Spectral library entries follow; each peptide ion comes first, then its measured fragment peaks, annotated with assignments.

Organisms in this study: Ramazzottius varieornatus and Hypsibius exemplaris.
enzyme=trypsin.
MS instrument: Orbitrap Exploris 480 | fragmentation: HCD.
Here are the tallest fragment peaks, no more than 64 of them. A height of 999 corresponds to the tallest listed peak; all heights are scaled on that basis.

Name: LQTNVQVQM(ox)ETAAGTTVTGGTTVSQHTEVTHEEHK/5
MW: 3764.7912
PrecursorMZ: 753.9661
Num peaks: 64
259.075 57 int. M(ox)E-H2O
277.087 63 int. M(ox)E
284.169 95 y2
313.151 55
315.167 66 int. TNV
342.687 43
343.193 67 b3
360.124 72
392.220 44
405.144 56 int. QM(ox)E
413.215 58 y3
443.222 65 int. QTNV
457.242 63 b4
483.252 40
494.719 40
504.217 40
529.772 56
542.272 53
556.310 238 b5
584.299 51
607.293 45 y16^3
659.980 104 y18^3
666.347 44 b6-H2O
667.340 87 b6-NH3
671.330 82
684.365 166 b6
715.846 44
716.317 40
720.680 68
731.343 167 y12^2
765.424 43 b7-H2O
766.403 49 b7-NH3
767.708 52
773.705 43
780.364 83 y6
780.875 100 y13^2
783.444 135 b7
784.433 77
831.405 142 y14^2
879.424 48 y7
881.932 49 y15^2
882.430 80 y15^2 iso1
910.432 209 y16^2
911.455 119
916.414 52
929.935 118 y17-H2O^2
938.942 588 y17^2
940.456 72
980.469 220 y18-H2O^2
989.205 54
989.465 999 y18^2
1008.476 62 y8
1030.001 44 y19-H2O^2
1039.005 160 y19^2
1089.519 143 y20^2
1109.520 90 y9
1140.528 50
1160.049 49 y22-NH3^2
1168.551 80 y22^2
1195.596 79
1204.572 45
1246.593 61 y10
1461.664 61 y12
1462.656 75 y12 iso1
Assignment confidence: 99%